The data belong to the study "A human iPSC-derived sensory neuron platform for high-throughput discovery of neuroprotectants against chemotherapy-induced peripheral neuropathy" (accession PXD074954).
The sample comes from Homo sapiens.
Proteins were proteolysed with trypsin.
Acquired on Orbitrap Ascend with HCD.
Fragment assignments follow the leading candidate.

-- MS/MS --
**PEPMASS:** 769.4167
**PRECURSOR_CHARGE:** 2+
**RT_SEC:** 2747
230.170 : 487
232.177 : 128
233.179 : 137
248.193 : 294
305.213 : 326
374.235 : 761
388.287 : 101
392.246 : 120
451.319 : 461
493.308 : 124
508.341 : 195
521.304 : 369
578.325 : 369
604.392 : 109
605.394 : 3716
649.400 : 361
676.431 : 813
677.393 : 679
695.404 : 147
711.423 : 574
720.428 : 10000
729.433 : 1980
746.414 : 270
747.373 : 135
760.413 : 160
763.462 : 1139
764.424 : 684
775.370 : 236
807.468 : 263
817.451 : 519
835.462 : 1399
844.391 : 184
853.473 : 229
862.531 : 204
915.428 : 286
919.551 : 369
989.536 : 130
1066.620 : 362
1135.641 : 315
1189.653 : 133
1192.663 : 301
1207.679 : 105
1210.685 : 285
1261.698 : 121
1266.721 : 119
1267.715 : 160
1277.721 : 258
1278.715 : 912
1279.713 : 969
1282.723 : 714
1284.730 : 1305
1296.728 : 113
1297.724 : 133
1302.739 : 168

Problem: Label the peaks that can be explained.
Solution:
- y(1), 451.32
- y(2), 508.34
- y(3), 605.39
- y(4), 676.43
- y(5), 763.46
- y(6), 862.53
- y(7), 919.55
- y(8), 1066.62
- b(4), 775.37
- b(2)-H3PO4, 521.30
- b(3)-H3PO4, 578.33
- b(4)-H3PO4, 677.39
- b(5)-H3PO4, 764.42
- b(5)-H2O, 844.39
- b(6)-H3PO4, 835.46
- b(6)-H2O, 915.43
- b(8)-H3PO4, 989.54
- a(4), 747.37
- precursor-H3PO4(2+), 720.43
- precursor-H2O(2+), 760.41
- cleaved tag, 305.21

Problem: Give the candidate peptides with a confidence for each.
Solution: (tmtpro)-S(ph)FGVSAPGK(tmtpro) (confidence 99%)

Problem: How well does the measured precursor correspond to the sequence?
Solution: Expected m/z 769.4172; deviation -0.6 ppm.